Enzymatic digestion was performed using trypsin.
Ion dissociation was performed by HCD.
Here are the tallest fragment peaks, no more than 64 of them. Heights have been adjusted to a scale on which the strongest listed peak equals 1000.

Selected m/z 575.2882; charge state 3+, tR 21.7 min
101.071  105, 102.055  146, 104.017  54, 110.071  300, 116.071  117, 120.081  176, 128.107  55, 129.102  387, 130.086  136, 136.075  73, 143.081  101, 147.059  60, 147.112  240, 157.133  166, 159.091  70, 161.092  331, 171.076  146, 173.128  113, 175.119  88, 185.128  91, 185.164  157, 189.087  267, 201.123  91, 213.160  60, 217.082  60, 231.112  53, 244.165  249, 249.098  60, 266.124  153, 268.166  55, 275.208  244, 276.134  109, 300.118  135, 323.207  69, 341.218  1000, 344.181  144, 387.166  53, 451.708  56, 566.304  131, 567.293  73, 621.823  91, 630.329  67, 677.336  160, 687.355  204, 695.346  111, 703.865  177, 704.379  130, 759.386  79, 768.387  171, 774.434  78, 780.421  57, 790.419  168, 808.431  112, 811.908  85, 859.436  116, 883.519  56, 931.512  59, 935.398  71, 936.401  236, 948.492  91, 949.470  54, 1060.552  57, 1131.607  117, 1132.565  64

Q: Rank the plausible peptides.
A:
* TSEFQAEVQKDADKK - confident

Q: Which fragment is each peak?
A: {"imm. Q": 101.071, "imm. E": 102.055, "imm. F": 120.081, "y1-H2O": 129.102, "y1-NH3": 130.086, "y1": 147.112, "a2": 161.092, "b2-H2O": 171.076, "b2": 189.087, "y2": 275.208, "b3-H2O": 300.118, "y6-NH3²⁺": 344.181, "y10²⁺": 566.304, "y11-NH3²⁺": 621.823, "y11²⁺": 630.329, "y6-NH3": 687.355, "y12-NH3²⁺": 695.346, "y12²⁺": 703.865, "y13-H2O²⁺": 759.386, "y13²⁺": 768.387, "y14²⁺": 811.908, "y8": 931.512, "y9": 1060.552, "y10": 1131.607}

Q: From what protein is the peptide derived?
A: Fibrous sheath-interacting protein 2 (FSIP2, Q5CZC0), residues 5201 to 5215.